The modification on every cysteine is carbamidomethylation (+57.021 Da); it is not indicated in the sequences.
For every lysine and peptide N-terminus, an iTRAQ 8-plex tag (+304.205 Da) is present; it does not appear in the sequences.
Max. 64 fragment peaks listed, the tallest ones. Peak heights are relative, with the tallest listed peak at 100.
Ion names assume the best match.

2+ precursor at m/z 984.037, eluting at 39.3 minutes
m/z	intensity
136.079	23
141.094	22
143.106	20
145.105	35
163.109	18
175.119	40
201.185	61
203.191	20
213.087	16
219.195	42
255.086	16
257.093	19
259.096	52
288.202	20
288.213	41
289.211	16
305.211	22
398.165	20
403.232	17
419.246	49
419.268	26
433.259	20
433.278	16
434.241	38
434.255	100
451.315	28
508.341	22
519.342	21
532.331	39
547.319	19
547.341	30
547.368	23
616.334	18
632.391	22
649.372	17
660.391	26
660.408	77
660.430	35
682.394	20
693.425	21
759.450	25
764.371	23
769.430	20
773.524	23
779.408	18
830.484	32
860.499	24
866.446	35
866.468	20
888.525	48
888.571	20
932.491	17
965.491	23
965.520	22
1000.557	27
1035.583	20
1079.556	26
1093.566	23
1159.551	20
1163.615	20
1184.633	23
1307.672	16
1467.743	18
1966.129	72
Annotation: 451.315 [y1+ +K] | 508.341 [y2+ +G] | 682.394 [y4+ +SS] | 769.430 [y5+ +S] | 932.491 [y6+ +Y] | 1079.556 [y7+ +F] | 1307.672 [y9+ +ID] | 434.255 [b1+ +E] | 547.341 [b2+ +L] | 660.430 [b3+ +L] | 888.525 [b5+ +ID] | 1035.583 [b6+ +F] | 519.342 [a2+] | 398.165 [FYS internal] | 305.211 [cleaved tag]
Leading candidate: ELLIDFYSSSGK (confident, 99%)
PTMs: only the fixed ones
Monoisotopic mass: 1966.0873 Da
Explained intensity: 25%
Bond coverage: 9 of 11
Taxon: Arachis hypogaea
Observed mass: 1966.059 Da

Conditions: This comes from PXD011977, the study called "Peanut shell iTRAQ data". Sample origin: Arachis hypogaea. The enzyme used for digestion was trypsin. MS/MS acquired on TripleTOF 5600.